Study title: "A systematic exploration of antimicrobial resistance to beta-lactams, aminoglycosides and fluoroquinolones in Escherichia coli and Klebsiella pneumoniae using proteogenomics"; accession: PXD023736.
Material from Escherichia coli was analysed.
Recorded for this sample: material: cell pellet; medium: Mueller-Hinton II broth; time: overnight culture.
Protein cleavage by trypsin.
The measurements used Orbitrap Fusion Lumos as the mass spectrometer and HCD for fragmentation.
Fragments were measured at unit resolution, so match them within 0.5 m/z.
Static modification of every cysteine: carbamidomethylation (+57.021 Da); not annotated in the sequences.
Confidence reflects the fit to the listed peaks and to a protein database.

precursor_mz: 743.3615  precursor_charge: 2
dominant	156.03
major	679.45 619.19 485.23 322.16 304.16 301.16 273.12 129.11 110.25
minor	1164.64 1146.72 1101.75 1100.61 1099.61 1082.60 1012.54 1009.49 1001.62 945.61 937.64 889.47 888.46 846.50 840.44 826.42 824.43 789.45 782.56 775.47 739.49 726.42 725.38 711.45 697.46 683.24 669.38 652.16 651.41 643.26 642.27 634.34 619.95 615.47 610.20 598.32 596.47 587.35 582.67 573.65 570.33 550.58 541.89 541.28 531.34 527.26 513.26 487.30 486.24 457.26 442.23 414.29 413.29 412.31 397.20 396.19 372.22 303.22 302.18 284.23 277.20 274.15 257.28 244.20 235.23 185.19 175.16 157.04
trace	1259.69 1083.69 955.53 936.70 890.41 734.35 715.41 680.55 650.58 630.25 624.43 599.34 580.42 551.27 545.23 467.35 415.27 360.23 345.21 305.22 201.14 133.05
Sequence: SPHYIVM[Oxidation]N[Deamidated]DKKH
Match probability: 98%
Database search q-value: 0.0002; Protein: Glutamate/gamma-aminobutyrate antiporter (gadC, P58229); Protein positions: 500-511; Organism: Escherichia coli; Neutral mass: 1484.708 Da
Annotated peaks: 156.03: y1 | 322.16: b3 | 679.45: b6-H2O | 304.16: b3-H2O | 485.23: b4 | 651.41: y10^2+ | 412.31: y3 | 284.23: y2 | 888.46: y7 | 527.26: y4 | 1001.62: y8 | 642.27: y5 | 598.32: b5 | 1164.64: y9 | 570.33: a5 | 697.46: b6 | 457.26: a4 | 669.38: a6 | 826.42: b7-H2O | 486.24: b4 isotope | 185.19: b2 | 789.45: y6 | 889.47: y7 isotope | 413.29: y3 isotope | 580.42: b5-H2O | 734.35: p-H2O^2+ | 599.34: b5 isotope | 680.55: b6-H2O isotope | 467.35: b4-H2O